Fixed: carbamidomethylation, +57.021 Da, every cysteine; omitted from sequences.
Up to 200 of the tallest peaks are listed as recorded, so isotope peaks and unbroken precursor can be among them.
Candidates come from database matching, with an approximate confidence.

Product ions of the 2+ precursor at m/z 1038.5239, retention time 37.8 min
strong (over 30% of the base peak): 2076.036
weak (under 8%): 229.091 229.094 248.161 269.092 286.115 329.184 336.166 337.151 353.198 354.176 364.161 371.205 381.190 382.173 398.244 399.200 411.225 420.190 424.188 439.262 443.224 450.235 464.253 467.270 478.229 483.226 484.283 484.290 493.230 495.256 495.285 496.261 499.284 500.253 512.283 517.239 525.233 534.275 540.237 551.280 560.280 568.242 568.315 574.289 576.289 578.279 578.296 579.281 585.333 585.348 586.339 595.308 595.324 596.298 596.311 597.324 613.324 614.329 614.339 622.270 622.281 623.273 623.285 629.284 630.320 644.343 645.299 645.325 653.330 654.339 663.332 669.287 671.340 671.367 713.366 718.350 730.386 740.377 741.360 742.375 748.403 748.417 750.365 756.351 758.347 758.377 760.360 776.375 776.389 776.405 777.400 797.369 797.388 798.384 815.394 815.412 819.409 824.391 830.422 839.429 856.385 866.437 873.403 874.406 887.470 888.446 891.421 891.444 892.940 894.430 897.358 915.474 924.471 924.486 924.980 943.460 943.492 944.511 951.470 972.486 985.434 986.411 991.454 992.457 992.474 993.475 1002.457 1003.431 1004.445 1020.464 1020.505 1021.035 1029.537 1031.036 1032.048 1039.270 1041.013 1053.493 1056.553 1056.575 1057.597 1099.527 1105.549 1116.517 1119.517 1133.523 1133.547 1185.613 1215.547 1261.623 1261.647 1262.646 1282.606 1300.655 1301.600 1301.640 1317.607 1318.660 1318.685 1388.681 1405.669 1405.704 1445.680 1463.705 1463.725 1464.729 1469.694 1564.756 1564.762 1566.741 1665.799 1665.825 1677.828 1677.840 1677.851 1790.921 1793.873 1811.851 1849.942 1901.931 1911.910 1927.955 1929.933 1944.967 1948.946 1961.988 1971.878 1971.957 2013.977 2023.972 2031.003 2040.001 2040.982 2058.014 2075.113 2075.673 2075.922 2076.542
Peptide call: NNGLLTYDEIKGSPYYTK [90%]
PTMs: none
Elemental formula: C94H142N22O31
Theoretical neutral mass: 2075.0211 Da
Error: +5.8 ppm
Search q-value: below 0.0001
Neutral mass: 2075.033 Da
Residues whose order the peaks leave open: none
Fragment annotation: 229.094 b2, 248.161 y2, 269.092 b3-NH3, 286.115 b3, 371.205 a4, 381.190 b4-H2O, 382.173 b4-NH3, 399.200 b4, 411.225 y3, 484.290 a5, 495.256 b5-NH3, 496.261 b5-NH3 M+1, 512.283 b5, 574.289 y4, 595.324 b6-H2O, 653.330 y5-H2O, 671.340 y5, 748.403 a7, 758.377 y6, 776.389 b7, 797.388 y7-H2O, 815.394 y7, 830.422 y14-H2O++, 839.429 y14++, 891.421 b8, 915.474 y16-H2O++, 924.471 y16++, 924.980 y16++ M+1, 943.492 y8, 972.486 y17-H2O++, 992.474 a9, 993.475 a9 M+1, 1002.457 b9-H2O, 1003.431 b9-NH3, 1020.464 b9, 1056.575 y9, 1105.549 a10, 1116.517 b10-NH3, 1133.547 b10, 1185.613 y10, 1261.647 b11, 1300.655 y11, 1301.640 b12-NH3, 1318.660 b12, 1388.681 b13-NH3, 1405.704 b13, 1463.705 y12, 1564.756 y13, 1665.825 b15, 1677.840 y14, 1790.921 y15, 1811.851 b16-NH3, 1901.931 a17, 1911.910 b17-H2O, 1929.933 b17, 1944.967 y17-NH3, 1961.988 y17, 2076.036 p

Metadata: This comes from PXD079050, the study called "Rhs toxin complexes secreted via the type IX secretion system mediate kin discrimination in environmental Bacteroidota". The sample comes from Chryseobacterium nematophagum. Sample conditions: material: culture supernatant (secreted proteins); time: overnight culture; extract: TCA precipitation. The peptides result from digestion with trypsin. The measurements were made on timsTOF HT.